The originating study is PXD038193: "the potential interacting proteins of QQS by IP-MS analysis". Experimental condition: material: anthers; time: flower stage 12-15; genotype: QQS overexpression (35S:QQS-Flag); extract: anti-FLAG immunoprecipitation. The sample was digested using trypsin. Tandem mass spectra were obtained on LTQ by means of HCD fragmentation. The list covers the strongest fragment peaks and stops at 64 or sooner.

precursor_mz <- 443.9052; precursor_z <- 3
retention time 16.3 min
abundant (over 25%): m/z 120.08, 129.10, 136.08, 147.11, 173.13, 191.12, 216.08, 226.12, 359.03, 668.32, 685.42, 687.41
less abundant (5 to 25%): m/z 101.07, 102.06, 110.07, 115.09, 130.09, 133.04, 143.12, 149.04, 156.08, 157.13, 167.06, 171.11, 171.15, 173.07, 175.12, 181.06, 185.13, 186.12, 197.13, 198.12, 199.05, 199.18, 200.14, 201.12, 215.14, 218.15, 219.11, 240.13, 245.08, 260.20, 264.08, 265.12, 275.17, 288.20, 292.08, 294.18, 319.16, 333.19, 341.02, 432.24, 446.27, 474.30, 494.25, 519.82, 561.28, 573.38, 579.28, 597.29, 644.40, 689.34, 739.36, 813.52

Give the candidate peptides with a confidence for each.
C[Carbamidomethyl]MPQKPTLVGAK
Posterior probability: 0.99
Alternatives: none

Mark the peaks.
y1 = 147.11, y2 = 218.15, y3 = 275.17, y7 = 685.42, y8 = 813.52, y10²⁺ = 519.82, b2 = 292.08, y1-H2O = 129.10, y1-NH3 = 130.09, y2-H2O = 200.14, y2-NH3 = 201.12, a1 = 133.04, a2 = 264.08, imm Q = 101.07

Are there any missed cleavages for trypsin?
Missed sites: 0.

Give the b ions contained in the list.
b2.

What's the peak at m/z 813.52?
At m/z 813.52: y8, corresponding to the last 8 residues (KPTLVGAK), charge 1+.